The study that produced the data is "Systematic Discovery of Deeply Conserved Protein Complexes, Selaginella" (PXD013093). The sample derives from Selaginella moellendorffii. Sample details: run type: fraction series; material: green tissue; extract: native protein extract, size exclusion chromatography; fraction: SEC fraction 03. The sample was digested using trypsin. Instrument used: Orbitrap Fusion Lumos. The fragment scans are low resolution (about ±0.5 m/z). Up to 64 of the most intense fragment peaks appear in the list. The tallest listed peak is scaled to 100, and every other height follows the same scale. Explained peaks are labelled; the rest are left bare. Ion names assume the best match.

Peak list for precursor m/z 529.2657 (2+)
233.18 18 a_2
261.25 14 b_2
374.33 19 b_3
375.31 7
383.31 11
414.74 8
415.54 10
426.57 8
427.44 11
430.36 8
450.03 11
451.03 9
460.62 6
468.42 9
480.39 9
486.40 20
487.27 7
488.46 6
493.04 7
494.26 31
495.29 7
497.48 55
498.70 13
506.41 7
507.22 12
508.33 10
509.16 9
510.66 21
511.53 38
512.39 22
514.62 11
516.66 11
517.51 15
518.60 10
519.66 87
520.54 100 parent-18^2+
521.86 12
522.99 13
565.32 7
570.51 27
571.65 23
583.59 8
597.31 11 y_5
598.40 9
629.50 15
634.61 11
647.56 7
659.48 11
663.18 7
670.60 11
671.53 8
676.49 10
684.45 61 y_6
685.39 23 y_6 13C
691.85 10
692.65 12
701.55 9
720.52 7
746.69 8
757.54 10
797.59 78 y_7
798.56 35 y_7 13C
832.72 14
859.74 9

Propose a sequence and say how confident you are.
M(+15.99)IISFDSTK (99%)